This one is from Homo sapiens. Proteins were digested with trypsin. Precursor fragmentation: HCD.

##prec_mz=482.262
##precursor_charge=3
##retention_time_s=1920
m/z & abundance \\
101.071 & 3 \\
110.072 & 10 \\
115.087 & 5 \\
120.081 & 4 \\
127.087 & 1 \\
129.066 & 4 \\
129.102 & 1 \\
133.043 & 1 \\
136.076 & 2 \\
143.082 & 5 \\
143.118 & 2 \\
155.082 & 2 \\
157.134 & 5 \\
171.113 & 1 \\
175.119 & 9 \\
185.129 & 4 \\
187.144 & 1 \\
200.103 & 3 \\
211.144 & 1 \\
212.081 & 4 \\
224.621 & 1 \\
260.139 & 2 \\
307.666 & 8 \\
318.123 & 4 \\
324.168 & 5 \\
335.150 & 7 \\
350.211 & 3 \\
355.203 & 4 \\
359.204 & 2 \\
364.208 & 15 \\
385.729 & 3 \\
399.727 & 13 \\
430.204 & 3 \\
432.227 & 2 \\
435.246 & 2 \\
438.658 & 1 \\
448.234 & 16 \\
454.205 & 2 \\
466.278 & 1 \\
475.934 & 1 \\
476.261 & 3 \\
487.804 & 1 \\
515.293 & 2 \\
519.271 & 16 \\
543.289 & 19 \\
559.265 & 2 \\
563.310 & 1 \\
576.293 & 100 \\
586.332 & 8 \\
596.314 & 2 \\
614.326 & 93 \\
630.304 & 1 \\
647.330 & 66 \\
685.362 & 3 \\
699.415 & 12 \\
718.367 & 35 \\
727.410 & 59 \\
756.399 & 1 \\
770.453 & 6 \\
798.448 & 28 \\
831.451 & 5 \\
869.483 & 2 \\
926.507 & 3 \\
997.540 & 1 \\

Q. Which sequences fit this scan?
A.
1. RDGTLALAAGALC(cam)R	99%

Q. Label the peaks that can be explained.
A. {"576.293": "y5", "614.326": "b6", "647.330": "y6", "727.410": "b7", "718.367": "y7", "798.448": "b8", "543.289": "b5", "519.271": "y4", "448.234": "y3", "364.208": "b7 2+", "399.727": "b8 2+", "699.415": "a7", "175.119": "y1", "586.332": "a6", "307.666": "b6 2+", "335.150": "y2", "770.453": "a8", "324.168": "y6 2+", "115.087": "internal AA-CO", "831.451": "y8", "143.082": "internal AA", "157.134": "internal LA-CO", "129.066": "internal AG", "185.129": "internal LA", "355.203": "b7-H2O 2+", "318.123": "y2-NH3", "476.261": "prec-H2O 3+", "200.103": "internal AAG", "101.071": "internal AG-CO", "926.507": "b10", "430.204": "b4", "515.293": "a5", "559.265": "y5-NH3", "435.246": "b9 2+", "596.314": "b6-H2O", "260.139": "y4 2+", "869.483": "b9", "133.043": "Imm-C(cam)", "997.540": "b11", "630.304": "y6-NH3", "224.621": "y3 2+"}

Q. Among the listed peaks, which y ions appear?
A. y1, y2, y3, y4, y5, y6, y7 and y8.

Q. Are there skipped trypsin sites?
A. The missed-cleavage count is 1, with no cut after R1.